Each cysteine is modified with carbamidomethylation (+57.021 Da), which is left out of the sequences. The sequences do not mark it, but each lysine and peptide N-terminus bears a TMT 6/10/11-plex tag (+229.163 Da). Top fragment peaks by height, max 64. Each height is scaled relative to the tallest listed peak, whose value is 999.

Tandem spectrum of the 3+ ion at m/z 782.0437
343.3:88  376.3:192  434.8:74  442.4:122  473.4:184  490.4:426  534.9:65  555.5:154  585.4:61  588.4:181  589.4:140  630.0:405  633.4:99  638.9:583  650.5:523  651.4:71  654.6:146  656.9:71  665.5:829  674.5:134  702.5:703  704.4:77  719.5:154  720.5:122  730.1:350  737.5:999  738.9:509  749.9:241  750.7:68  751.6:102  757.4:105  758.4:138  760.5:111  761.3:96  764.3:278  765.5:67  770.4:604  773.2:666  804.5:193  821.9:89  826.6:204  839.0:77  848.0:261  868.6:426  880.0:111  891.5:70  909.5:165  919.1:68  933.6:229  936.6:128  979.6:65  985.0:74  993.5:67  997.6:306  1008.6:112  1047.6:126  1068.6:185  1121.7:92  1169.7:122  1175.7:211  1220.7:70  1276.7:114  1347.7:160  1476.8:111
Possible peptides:
  DMLIACNQTAEMSCNK (prob. 0.99)
Formula: C89[13C]8H164N24[15N]2O32S4
Monoisotopic mass: 2343.1097 Da
Intensity explained: 68%
Bond coverage: 11 of 15
Assignments:
343.3:88 [?]  376.3:192 [y1]  434.8:74 [y5 2+]  442.4:122 [?]  473.4:184 [y2-NH3]  490.4:426 [y2]  534.9:65 [y7 2+]  555.5:154 [?]  585.4:61 [y8 2+]  588.4:181 [b8 2+]  589.4:140 [?]  630.0:405 [b9-H2O 2+]  633.4:99 [y3-NH3]  638.9:583 [b9 2+]  650.5:523 [y3]  651.4:71 [y3 M+1]  654.6:146 [?]  656.9:71 [?]  665.5:829 [b10-H2O 2+]  674.5:134 [b10 2+ or a4]  702.5:703 [b4]  704.4:77 [?]  719.5:154 [y4-H2O]  720.5:122 [?]  730.1:350 [b11-H2O 2+]  737.5:999 [y4]  738.9:509 [b11 2+]  749.9:241 [?]  750.7:68 [?]  751.6:102 [?]  757.4:105 [?]  758.4:138 [?]  760.5:111 [?]  761.3:96 [?]  764.3:278 [?]  765.5:67 [?]  770.4:604 [?]  773.2:666 [?]  804.5:193 [b12 2+]  821.9:89 [y12 2+]  826.6:204 [?]  839.0:77 [b13-H2O 2+]  848.0:261 [b13 2+]  868.6:426 [y5]  880.0:111 [?]  891.5:70 [?]  909.5:165 [?]  919.1:68 [b14-H2O 2+]  933.6:229 [b6]  936.6:128 [?]  979.6:65 [y6-H2O]  985.0:74 [b15 2+]  993.5:67 [?]  997.6:306 [y6]  1008.6:112 [?]  1047.6:126 [b7]  1068.6:185 [y7]  1121.7:92 [?]  1169.7:122 [y8]  1175.7:211 [b8]  1220.7:70 [?]  1276.7:114 [b9]  1347.7:160 [b10]  1476.8:111 [b11]

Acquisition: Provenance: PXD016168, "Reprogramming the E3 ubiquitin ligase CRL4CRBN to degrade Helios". The biological material was derived from Homo sapiens. Sample details: run type: fraction series; strain: Jurkat; material: cells; health: T-cell acute lymphoblastic leukemia cell line; time: 4 hours; tmt channels: vehicle (DMSO) x3, ALV1 1 µM, ALV2 1 µM; fraction: 18. The proteins underwent trypsin digestion. Run on Orbitrap Fusion Lumos, fragmented with CID. The fragment scans are low resolution (about ±0.5 m/z).